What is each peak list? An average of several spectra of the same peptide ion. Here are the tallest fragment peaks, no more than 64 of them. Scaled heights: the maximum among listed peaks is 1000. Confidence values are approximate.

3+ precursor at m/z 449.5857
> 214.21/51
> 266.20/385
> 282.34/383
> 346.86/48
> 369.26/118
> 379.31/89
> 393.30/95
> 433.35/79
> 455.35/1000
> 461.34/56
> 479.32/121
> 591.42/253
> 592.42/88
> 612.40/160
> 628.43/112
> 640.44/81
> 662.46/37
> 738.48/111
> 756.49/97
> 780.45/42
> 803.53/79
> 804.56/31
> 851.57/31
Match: LVHQIETAPNPK
Posterior probability: 60%
Competing matches: anything else [40%]
Fragment assignments:
  455.35 y4
  756.49 y7
  591.42 b5
  738.48 y7-H2O
  851.57 y8-H2O
  461.34 b4-NH3
  803.53 b7-H2O
  592.42 b5 13C
  804.56 b7-H2O 13C

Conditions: Biological source: Zea mays. Acquired with HCD fragmentation. Fragment masses are of low resolution, good to about 0.5 m/z.